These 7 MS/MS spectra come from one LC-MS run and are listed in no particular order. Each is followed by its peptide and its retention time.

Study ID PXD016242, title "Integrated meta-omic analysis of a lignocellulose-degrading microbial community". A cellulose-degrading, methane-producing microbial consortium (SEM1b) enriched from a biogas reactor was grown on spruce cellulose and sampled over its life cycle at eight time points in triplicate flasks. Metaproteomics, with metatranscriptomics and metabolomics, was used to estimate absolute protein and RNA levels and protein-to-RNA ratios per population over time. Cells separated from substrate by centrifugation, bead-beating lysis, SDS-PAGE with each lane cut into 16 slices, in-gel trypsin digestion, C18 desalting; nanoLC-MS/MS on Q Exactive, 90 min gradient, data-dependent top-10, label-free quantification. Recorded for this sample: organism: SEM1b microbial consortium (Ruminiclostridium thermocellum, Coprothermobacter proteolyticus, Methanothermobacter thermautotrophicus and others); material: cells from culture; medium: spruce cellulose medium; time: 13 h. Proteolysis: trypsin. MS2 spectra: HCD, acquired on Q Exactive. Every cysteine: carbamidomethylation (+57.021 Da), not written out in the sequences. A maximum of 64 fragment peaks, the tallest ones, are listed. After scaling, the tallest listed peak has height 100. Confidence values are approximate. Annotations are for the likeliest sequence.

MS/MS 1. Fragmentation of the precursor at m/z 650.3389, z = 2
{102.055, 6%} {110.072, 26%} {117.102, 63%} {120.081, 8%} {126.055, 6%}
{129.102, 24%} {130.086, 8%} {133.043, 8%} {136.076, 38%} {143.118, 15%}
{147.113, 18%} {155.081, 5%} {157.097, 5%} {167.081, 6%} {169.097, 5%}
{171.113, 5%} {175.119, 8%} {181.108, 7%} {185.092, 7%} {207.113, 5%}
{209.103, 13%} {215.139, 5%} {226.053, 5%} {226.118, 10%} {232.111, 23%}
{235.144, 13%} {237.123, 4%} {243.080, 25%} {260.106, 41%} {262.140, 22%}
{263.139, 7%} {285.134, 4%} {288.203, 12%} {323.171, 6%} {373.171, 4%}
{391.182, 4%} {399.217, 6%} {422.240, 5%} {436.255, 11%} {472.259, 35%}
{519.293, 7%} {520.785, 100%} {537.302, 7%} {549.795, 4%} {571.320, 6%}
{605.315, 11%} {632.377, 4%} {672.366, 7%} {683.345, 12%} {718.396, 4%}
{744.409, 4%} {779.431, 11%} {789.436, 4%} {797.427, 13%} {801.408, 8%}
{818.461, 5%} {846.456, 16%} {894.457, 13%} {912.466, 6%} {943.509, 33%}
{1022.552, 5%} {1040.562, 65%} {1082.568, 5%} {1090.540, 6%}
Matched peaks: 147.113 [y1 +K], 262.140 [y2 +D], 391.182 [y3 +E], 605.315 [y5 +TI], 718.396 [y6 +I], 789.436 [y7 +A], 846.456 [y8 +G], 943.509 [y9 +P], 472.259 [y9(2+)], 1040.562 [y10 +P], 520.785 [y10(2+)], 260.106 [b2 +VC], 129.102 [y1-H2O], 130.086 [y1-NH3], 373.171 [y3-H2O], 1022.552 [y10-H2O], 232.111 [a2], 155.081 [int(PG)], 215.139 [int(IT)], 226.118 [int(PGA)], 323.171 [int(PPGA)], 436.255 [int(PPGAI)], 537.302 [int(PPGAIT)], 102.055 [imm(E)], 133.043 [imm(C(cam))]
Best hit: VCPPGAITIEDK - 0.90
Retention time: 19.1 min

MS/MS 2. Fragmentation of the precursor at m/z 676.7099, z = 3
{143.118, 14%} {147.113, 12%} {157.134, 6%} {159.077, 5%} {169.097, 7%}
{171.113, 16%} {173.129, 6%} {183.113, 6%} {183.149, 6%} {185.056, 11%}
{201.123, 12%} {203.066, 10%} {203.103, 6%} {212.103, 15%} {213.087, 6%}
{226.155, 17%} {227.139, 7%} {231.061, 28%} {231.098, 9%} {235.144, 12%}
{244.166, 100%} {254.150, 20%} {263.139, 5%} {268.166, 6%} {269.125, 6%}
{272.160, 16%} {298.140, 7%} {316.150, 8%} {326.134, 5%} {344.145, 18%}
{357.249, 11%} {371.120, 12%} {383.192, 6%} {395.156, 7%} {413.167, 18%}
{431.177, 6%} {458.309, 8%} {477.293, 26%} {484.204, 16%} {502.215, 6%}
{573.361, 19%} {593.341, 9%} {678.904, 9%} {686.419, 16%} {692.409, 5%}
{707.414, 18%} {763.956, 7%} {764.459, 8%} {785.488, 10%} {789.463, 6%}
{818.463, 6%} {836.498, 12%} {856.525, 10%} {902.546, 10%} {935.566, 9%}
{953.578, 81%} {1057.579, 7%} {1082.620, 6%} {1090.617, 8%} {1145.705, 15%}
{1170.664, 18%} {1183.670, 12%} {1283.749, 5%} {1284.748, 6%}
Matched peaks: 147.113 [y1 +K], 244.166 [y2 +P], 357.249 [y3 +I], 836.498 [y7], 935.566 [y8 +V], 1145.705 [y10 +PI], 573.361 [y10(2+)], 678.904 [y12(2+) +PN], 707.414 [y13(2+) +G], 763.956 [y14(2+) +L], 231.061 [b2 +DD], 344.145 [b3 +L], 431.177 [b4 +S], 502.215 [b5 +A], 226.155 [y2-H2O], 227.139 [y2-NH3], 326.134 [b3-H2O], 413.167 [b4-H2O], 484.204 [b5-H2O], 203.066 [a2], 316.150 [a3], 159.077 [int(SA)], 173.129 [int(LS-CO)], 183.113 [int(LS-H2O)], 201.123 [int(LS)], 212.103 [int(PN)], 268.166 [int(LGP)], 269.125 [int(GPN)], 764.459 [y14(2+) iso1]
Best hit: DDLSALGPNPIVHQTIIPK - 0.99
Likely co-fragmented peptide: AVTEPAVLDVIAR, 2+, precursor 677.39. Ions: 171.113 [b2], 272.160 [b3], 458.309 [y4], 686.419 [y6], 785.488 [y7], 856.525 [y8], 953.578 [y9], 1082.620 [y10], 1183.670 [y11]
Retention time: 36.1 min

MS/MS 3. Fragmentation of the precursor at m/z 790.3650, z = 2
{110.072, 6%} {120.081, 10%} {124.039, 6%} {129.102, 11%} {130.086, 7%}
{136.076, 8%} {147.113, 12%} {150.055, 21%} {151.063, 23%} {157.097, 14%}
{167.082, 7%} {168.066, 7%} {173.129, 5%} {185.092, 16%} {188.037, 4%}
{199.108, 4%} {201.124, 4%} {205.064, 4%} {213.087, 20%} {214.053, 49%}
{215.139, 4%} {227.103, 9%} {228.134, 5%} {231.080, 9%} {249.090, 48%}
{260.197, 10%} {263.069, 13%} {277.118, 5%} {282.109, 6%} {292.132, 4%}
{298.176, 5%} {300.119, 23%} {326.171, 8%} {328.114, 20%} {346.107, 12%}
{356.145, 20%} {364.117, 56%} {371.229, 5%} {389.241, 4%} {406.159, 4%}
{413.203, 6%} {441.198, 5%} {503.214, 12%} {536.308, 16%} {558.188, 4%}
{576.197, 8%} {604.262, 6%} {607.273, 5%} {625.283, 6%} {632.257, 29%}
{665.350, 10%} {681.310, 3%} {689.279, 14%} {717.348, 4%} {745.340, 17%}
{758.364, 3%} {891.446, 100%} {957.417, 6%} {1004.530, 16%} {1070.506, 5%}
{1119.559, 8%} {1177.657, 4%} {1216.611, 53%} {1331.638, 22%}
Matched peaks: 147.113 [y1 +K], 260.197 [y2 +I], 389.241 [y3 +E], 536.308 [y4 +F], 665.350 [y5 +E], 891.446 [y7 +PE], 1004.530 [y8 +I], 1119.559 [y9 +D], 1216.611 [y10 +P], 1331.638 [y11 +D], 249.090 [b2 +TM[Oxidation]], 364.117 [b3 +D], 576.197 [b5 +PD], 689.279 [b6 +I], 129.102 [y1-H2O], 130.086 [y1-NH3], 371.229 [y3-H2O], 185.092 [b2-CH4SO], 231.080 [b2-H2O], 300.119 [b3-CH4SO], 346.107 [b3-H2O], 558.188 [b5-H2O], 625.283 [b6-CH4SO], 758.364 [precursor-CH4SO(2+)], 199.108 [int(PE-CO)], 213.087 [int(DP)], 227.103 [int(PE)], 263.069 [int(M[Oxidation]D)], 277.118 [int(EF)], 326.171 [int(PDI)], 328.114 [int(DPD)], 356.145 [int(PEE)], 406.159 [int(EEF)], 441.198 [int(DPDI)], 503.214 [int(PEEF)], 632.257 [int(PEEFE)], 681.310 [int(PDIPEE)], 745.340 [int(PEEFEI)], 120.081 [imm(F)]
Best hit: TM[Oxidation]DPDIPEEFEIK - 0.99
Retention time: 32.6 min

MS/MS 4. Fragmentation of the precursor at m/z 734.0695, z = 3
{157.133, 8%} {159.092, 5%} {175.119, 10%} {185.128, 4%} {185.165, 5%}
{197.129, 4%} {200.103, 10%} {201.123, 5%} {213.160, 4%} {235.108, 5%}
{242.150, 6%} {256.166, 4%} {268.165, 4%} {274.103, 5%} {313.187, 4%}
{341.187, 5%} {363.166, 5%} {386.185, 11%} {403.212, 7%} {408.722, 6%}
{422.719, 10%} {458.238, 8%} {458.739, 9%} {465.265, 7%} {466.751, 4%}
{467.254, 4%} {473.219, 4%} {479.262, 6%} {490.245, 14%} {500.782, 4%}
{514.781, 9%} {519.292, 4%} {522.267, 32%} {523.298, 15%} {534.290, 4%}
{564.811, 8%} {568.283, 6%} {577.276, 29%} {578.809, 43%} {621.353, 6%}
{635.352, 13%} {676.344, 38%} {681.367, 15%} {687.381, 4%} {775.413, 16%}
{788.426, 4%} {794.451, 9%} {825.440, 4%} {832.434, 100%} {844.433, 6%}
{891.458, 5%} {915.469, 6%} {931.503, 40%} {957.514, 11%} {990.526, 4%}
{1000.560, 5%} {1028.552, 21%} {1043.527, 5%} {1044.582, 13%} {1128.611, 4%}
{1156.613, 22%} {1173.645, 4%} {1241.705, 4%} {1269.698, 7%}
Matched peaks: 175.119 [y1 +R], 403.212 [y3 +PM], 490.245 [y4 +S], 577.276 [y5 +S], 676.344 [y6 +V], 775.413 [y7 +V], 832.434 [y8 +G], 931.503 [y9 +V], 1044.582 [y10 +L], 268.165 [b3 +LPG], 681.367 [b6 +RQE], 341.187 [b6(2+)], 794.451 [b7 +L], 957.514 [b8 +Y], 479.262 [b8(2+)], 1028.552 [b9 +A], 514.781 [b9(2+)], 1156.613 [b10 +Q], 578.809 [b10(2+)], 1269.698 [b11 +L], 635.352 [b11(2+)], 386.185 [y3-NH3], 473.219 [y4-NH3], 1000.560 [a9], 1128.611 [a10], 1241.705 [a11], 185.165 [int(LV-CO)], 200.103 [int(AQ)], 213.160 [int(LV)], 235.108 [int(YA)], 242.150 [int(QL)], 256.166 [int(VGV)], 313.187 [int(AQL)], 363.166 [int(YAQ)], 568.283 [int(PGRQE)]
Best hit: LPGRQELYAQLVGVVSSPMR - 0.99
Retention time: 40.9 min

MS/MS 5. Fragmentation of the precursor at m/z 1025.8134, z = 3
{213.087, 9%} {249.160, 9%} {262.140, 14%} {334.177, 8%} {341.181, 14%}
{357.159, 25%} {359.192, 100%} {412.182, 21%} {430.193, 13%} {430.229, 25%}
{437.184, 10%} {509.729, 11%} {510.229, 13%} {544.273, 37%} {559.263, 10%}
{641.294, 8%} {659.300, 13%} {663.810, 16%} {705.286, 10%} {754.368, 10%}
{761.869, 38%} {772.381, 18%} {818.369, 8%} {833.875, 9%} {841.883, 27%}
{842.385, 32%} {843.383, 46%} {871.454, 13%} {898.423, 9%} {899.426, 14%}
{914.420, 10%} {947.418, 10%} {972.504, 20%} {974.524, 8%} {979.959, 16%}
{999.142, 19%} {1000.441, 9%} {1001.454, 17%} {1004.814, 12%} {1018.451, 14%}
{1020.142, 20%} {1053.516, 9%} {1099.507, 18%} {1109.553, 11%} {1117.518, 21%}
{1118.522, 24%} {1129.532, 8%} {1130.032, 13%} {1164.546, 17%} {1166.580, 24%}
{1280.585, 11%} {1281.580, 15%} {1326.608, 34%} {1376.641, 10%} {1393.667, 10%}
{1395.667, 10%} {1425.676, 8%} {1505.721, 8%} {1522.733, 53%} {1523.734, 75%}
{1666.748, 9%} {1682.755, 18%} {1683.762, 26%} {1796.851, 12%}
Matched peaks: 262.140 [y2 +DK], 359.192 [y3 +P], 430.229 [y4 +A], 544.273 [y5 +N], 659.300 [y6 +D], 772.381 [y7 +L], 871.454 [y8 +V], 972.504 [y9 +T], 1109.553 [y10 +H], 1166.580 [y11 +G], 1326.608 [y12 +C], 663.810 [y12(2+)], 1425.676 [y13 +V], 1522.733 [y14 +P], 761.869 [y14(2+)], 1682.755 [y15 +C], 841.883 [y15(2+)], 898.423 [y16(2+) +I], 979.959 [y17(2+) +Y], 1129.532 [y20(2+) +EAV], 430.193 [b4], 705.286 [b6 +M[Oxidation]Q], 818.369 [b7 +L], 947.418 [b8 +E], 1018.451 [b9 +A], 509.729 [b9(2+)], 1117.518 [b10 +V], 559.263 [b10(2+)], 1280.585 [b11 +Y], 1393.667 [b12 +I], 341.181 [y3-H2O], 641.294 [y6-H2O], 754.368 [y7-H2O], 412.182 [b4-H2O], 1000.441 [b9-H2O], 1053.516 [b10-CH4SO], 1099.507 [b10-H2O], 1376.641 [b12-NH3], 1020.142 [precursor-NH3(3+)], 213.087 [int(PD)], 334.177 [int(AVY)], 357.159 [int(CPV)], 437.184 [int(YIC)], 510.229 [b9(2+) iso1], 842.385 [y15(2+) iso1], 1118.522 [b10 iso1], 1130.032 [y20(2+) iso1], 1281.580 [b11 iso1], 1523.734 [y14 iso1], 1683.762 [y15 iso1]
Best hit: EGKDM[Oxidation]QLEAVYICPVCGHTVLDNAPDK - 0.99
Retention time: 27.4 min

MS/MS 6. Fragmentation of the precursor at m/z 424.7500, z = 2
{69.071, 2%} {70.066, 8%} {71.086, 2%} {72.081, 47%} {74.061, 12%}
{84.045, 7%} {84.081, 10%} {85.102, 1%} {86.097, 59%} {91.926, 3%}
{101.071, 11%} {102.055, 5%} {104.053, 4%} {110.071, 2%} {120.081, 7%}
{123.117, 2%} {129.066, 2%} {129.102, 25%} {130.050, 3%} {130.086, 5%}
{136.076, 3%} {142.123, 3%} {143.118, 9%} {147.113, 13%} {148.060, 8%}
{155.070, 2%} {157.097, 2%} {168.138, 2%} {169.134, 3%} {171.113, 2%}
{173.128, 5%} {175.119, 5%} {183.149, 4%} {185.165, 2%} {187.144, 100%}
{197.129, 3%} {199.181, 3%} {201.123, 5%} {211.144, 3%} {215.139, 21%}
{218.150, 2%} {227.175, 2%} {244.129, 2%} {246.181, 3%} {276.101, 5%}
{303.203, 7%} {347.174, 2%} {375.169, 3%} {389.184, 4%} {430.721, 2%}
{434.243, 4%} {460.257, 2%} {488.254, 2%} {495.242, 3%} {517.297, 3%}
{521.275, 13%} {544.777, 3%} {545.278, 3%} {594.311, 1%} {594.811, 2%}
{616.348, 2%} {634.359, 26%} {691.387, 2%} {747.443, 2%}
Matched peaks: 147.113 [y1 +K], 246.181 [y2 +V], 303.203 [y3 +G], 434.243 [y4 +M], 521.275 [y5 +S], 634.359 [y6 +L], 747.443 [y7 +L], 215.139 [b2 +TL], 129.102 [y1-H2O], 130.086 [y1-NH3], 616.348 [y6-H2O], 197.129 [b2-H2O], 74.061 [a1], 187.144 [a2], 157.097 [int(GV)], 173.128 [int(LS-CO)], 199.181 [int(LL-CO)], 201.123 [int(LS)], 227.175 [int(LL)], 276.101 [int(SMG)], 375.169 [int(SMGV)], 389.184 [int(LSMG)], 72.081 [imm(V)], 84.081 [imm(K-NH3)], 86.097 [imm(L/I)], 104.053 [imm(M)]
Best hit: TLLSMGVK - 0.99
Retention time: 20.8 min

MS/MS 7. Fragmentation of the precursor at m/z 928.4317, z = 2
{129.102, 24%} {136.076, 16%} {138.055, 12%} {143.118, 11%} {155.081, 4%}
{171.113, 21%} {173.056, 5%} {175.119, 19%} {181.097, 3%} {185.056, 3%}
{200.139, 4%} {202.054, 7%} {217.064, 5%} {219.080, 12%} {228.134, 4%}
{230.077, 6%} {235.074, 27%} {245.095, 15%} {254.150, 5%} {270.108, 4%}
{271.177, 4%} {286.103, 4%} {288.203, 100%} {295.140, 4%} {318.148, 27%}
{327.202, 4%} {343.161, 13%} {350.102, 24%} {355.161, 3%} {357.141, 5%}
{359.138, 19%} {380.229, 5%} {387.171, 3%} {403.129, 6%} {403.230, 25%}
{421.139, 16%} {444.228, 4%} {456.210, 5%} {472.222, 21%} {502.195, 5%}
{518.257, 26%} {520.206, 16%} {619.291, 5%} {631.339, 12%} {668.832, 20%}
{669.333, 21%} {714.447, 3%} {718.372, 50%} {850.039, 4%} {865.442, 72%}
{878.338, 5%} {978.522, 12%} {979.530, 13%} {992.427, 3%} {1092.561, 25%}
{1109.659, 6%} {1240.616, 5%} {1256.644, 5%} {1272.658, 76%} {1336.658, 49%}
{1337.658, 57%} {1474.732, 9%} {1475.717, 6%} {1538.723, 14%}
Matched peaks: 175.119 [y1 +R], 288.203 [y2 +L], 403.230 [y3 +D], 518.257 [y4 +D], 631.339 [y5 +I], 718.372 [y6 +S], 865.442 [y7 +F], 978.522 [y8 +I], 1092.561 [y9 +N], 1336.658 [y11 +PM[Oxidation]], 668.832 [y11(2+)], 1538.723 [y13 +SD], 171.113 [b2 +VA], 318.148 [b3 +M[Oxidation]], 520.206 [b5 +SD], 878.338 [b8 +PM[Oxidation]N], 271.177 [y2-NH3], 1272.658 [y11-CH4SO], 254.150 [b3-CH4SO], 387.171 [b4-H2O], 456.210 [b5-CH4SO], 502.195 [b5-H2O], 143.118 [a2], 200.139 [int(NI-CO)], 217.064 [int(M[Oxidation]S-H2O)], 219.080 [int(AM[Oxidation])], 228.134 [int(NI)], 235.074 [int(M[Oxidation]S)], 245.095 [int(PM[Oxidation])], 350.102 [int(M[Oxidation]SD)], 359.138 [int(PM[Oxidation]N)], 421.139 [int(AM[Oxidation]SD)], 472.222 [int(PM[Oxidation]NI)], 619.291 [int(PM[Oxidation]NIF)], 669.333 [y11(2+) iso1], 979.530 [y8 iso1], 1337.658 [y11 iso1]
Best hit: VAM[Oxidation]SDPM[Oxidation]NIFSIDDLR - 0.99
Retention time: 40.3 min